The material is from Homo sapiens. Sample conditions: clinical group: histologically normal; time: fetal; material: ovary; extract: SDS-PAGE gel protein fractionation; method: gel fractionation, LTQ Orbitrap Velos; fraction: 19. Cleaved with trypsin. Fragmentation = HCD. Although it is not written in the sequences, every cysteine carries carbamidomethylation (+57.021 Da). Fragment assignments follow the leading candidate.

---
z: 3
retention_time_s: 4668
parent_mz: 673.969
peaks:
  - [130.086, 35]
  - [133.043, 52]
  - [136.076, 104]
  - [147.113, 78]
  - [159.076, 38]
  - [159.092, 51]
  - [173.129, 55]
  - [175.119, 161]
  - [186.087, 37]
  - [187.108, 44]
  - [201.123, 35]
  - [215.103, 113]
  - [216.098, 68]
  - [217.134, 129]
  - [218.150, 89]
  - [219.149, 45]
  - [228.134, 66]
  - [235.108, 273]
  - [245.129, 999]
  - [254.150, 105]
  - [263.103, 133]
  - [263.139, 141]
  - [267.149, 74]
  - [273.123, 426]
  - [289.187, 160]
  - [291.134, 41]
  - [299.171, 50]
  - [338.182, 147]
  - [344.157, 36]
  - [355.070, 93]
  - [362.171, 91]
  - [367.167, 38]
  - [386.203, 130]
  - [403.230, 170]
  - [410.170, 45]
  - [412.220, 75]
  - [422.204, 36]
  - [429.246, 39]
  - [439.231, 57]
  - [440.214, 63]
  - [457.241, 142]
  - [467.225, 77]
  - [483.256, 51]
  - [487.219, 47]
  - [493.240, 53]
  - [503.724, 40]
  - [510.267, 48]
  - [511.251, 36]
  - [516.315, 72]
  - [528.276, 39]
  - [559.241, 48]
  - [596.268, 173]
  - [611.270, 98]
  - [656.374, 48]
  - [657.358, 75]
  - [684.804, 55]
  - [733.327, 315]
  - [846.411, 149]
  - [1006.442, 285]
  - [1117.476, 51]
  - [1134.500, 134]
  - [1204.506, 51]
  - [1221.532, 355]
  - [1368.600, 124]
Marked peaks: 175.119 y1 | 338.182 y2 | 467.225 y3 | 596.268 y4 | 733.327 y5 | 367.167 y5++ | 846.411 y6 | 1006.442 y7 | 503.724 y7++ | 1134.500 y8 | 1221.532 y9 | 611.270 y9++ | 1368.600 y10 | 684.804 y10++ | 291.134 b2 | 1117.476 y8-NH3 | 559.241 y8-NH3++ | 1204.506 y9-NH3 | 273.123 b2-H2O | 487.219 b4-H2O | 263.139 a2 | 187.108 internal-VD-CO | 215.103 internal-VD | 216.098 internal-SQ | 235.108 internal-FS | 263.103 internal-DF | 362.171 internal-FVD | 410.170 internal-DFF | 133.043 immonium C(cam) | 136.076 immonium Y
Possible sequences:
1. [Acetyl]-TFVDFFSQCLHEEYR (99%)
Modified residues: acetylation on the N-terminus | Formula: C92H126N22O28S | Backbone bonds with an ion: 11 of 14 | Protein: Very-long-chain 3-oxoacyl-CoA reductase (HSD17B12, Q53GQ0) | Location: 207-221 | Measured neutral mass: 2018.885 Da